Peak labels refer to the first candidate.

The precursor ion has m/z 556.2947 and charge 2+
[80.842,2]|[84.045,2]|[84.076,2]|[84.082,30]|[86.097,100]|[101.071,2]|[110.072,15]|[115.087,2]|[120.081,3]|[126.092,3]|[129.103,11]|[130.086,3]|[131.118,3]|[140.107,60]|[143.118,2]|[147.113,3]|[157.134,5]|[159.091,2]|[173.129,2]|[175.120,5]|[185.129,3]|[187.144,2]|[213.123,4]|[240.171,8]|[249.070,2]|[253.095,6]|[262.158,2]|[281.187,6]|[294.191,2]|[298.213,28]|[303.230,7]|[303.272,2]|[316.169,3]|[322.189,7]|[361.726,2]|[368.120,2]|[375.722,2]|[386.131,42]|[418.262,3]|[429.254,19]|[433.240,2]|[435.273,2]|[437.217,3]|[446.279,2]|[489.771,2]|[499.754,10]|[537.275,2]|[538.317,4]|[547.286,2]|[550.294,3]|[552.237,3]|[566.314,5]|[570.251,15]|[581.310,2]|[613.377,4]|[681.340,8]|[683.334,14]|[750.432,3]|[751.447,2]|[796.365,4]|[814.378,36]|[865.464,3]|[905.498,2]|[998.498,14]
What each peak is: 249.07 y2 +DD | 386.13 y3 +H | 570.25 y4 +K[+56.0262] | 683.33 y5 +L | 814.38 y6 +M | 998.50 y7 +K[+56.0262] | 499.75 y7++ | 298.21 b2 +IK[+56.0262] | 429.25 b3 +M | 489.77 b7++ | 368.12 y3-H2O | 552.24 y4-H2O | 796.37 y6-H2O | 281.19 b2-NH3 | 547.29 precursor-H2O++ | 253.10 int. HD | 294.19 int. K[+56.0262]H-CO | 316.17 int. K[+56.0262]M | 322.19 int. K[+56.0262]H | 435.27 int. LK[+56.0262]H | 437.22 int. K[+56.0262]HD | 550.29 int. LK[+56.0262]HD | 566.31 int. MLK[+56.0262]H | 613.38 int. K[+56.0262]MLK[+56.0262] | 86.10 imm L/I | 110.07 imm H
Candidates:
- IK[+56.0262]MLK[+56.0262]HDD [probable]
PTMs: propionylation on K2 and propionylation on K5
Molecular formula: C49H82N12O15S
Monoisotopic mass: 1110.5743 Da
Precursor error: +0.5 ppm
Matched intensity: 63%
Backbone bonds with an ion: 7 of 7
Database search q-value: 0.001
Protein match: ATPase inhibitor, mitochondrial (ATP5IF1, Q9UII2)
Position in protein: 99-106
Taxon: Homo sapiens
Measured neutral mass: 1110.575 Da

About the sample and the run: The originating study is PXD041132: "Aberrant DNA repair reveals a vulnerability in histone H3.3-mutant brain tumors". Source species: Homo sapiens. The sample: strain: U2OS; material: cells (histone gel bands from total extract). Enzyme: trypsin. Spectra were recorded on Q Exactive HF using HCD fragmentation.